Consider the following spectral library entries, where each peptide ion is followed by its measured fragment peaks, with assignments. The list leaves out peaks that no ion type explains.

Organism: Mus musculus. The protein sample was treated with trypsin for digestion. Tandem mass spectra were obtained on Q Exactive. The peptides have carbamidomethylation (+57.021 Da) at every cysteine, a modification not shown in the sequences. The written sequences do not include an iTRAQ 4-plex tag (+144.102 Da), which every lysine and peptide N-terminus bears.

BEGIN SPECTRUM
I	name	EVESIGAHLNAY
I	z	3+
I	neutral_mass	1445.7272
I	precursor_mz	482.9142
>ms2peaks
110.0710 ... 77 <H immonium>, 136.0760 ... 100 <Y immonium>, 145.1080 ... 30 <intact tag>, 182.0810 ... 47 <y1>, 246.1570 ... 10 <a1>
266.1240 ... 31 <GAH internal>, 274.1520 ... 26 <b1>, 373.2200 ... 22 <b2>, 379.2080 ... 11 <IGAH internal>, 502.2640 ... 30 <b3>
540.7940 ... 8 <b9++>, 571.2840 ... 28 <b4-H2O>, 589.2950 ... 40 <b4>, 597.8160 ... 12 <b10++>, 684.3690 ... 11 <b5-H2O>
728.3350 ... 9 <y7-NH3>, 759.4010 ... 44 <b6>, 830.4390 ... 43 <b7>
END SPECTRUM
Confidence in the match: very high

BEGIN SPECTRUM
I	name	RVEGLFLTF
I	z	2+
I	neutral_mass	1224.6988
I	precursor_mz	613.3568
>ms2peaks
120.0810 ... 67 <F immonium>, 166.0860 ... 39 <y1>, 187.1440 ... 7 <LT-CO internal>, 215.1390 ... 7 <LT internal>, 233.1650 ... 6 <LF-CO internal>
249.1230 ... 11 <y2-H2O>, 261.1600 ... 3 <LF internal>, 267.1340 ... 38 <y2>, 293.6750 ... 12 <b4++>, 350.2170 ... 27 <b5++>
362.2070 ... 5 <y3-H2O>, 423.7510 ... 27 <b6++>, 480.2920 ... 3 <b7++>, 512.2950 ... 3 <b3-NH3>, 521.8120 ... 4 <b8-H2O++>
529.3220 ... 11 <b3>, 558.3490 ... 9 <a4>, 569.3170 ... 11 <b4-NH3>, 586.3440 ... 33 <b4>, 671.4330 ... 42 <a5>
682.4010 ... 13 <b5-NH3>, 699.4270 ... 87 <b5>, 818.5010 ... 68 <a6>, 829.4700 ... 7 <b6-NH3>, 846.4960 ... 100 <b6>
931.5850 ... 54 <a7>, 959.5800 ... 21 <b7>, 1042.6180 ... 6 <b8-H2O>
END SPECTRUM
Confidence in the match: very high

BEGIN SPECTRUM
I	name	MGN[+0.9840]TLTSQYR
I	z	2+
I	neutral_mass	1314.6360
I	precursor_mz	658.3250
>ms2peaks
112.0870 ... 3 <R-NH3 immonium>, 136.0760 ... 9 <Y immonium>, 145.1080 ... 33 <intact tag>, 158.0930 ... 12 <y1-NH3>, 175.1190 ... 68 <y1>
216.0980 ... 4 <SQ internal>, 248.1550 ... 9 <a1>, 276.1500 ... 9 <b1>, 321.1550 ... 12 <y2-NH3>, 338.1820 ... 5 <y2>
448.1980 ... 63 <b3>, 536.2460 ... 3 <y4-NH3>, 549.2450 ... 8 <b4>, 553.2730 ... 6 <y4>, 637.2940 ... 4 <y5-NH3>
649.3190 ... 6 <precursor-H2O++>, 654.3200 ... 8 <y5>, 662.3320 ... 6 <b5>, 767.4050 ... 10 <y6>, 850.4430 ... 6 <y7-H2O>
851.4340 ... 4 <y7-NH3>, 868.4520 ... 100 <y7>, 966.4530 ... 4 <y8-NH3>, 983.4790 ... 17 <y8>, 1022.4920 ... 3 <y9-H2O>
1040.5010 ... 36 <y9>
END SPECTRUM
Confidence in the match: very high

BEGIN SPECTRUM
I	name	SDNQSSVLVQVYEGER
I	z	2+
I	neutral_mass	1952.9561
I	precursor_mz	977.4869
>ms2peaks
136.0760 ... 20 <Y immonium>, 145.1090 ... 94 <intact tag>, 158.0920 ... 23 <y1-NH3>, 175.1190 ... 100 <y1>, 204.1450 ... 12 <a1>
232.1410 ... 30 <b1>, 256.1290 ... 20 <SSV-H2O internal>, 274.1390 ... 9 <SSV internal>, 341.2180 ... 15 <LVQ internal>, 344.1570 ... 13 <y3-NH3>
347.1660 ... 35 <b2>, 361.1830 ... 45 <y3>, 461.2160 ... 30 <b3>, 473.1990 ... 9 <y4-NH3>, 561.2720 ... 19 <a4>
589.2700 ... 35 <b4>, 636.2630 ... 9 <y5-NH3>, 653.2910 ... 16 <y5>, 658.2910 ... 17 <b5-H2O>, 676.3030 ... 11 <b5>
745.3260 ... 22 <b6-H2O>, 746.3150 ... 17 <b6-NH3>, 752.3560 ... 14 <y6>, 763.3330 ... 27 <b6>, 844.3860 ... 19 <b7-H2O>
845.3780 ... 11 <b7-NH3>, 862.4060 ... 17 <b7>, 863.3980 ... 10 <y7-NH3>, 880.4150 ... 21 <y7>, 975.4900 ... 11 <b8>
979.4790 ... 20 <y8>, 1092.5690 ... 29 <y9>, 1278.6620 ... 10 <y11>, 1365.7000 ... 19 <y12>
END SPECTRUM
Confidence in the match: very high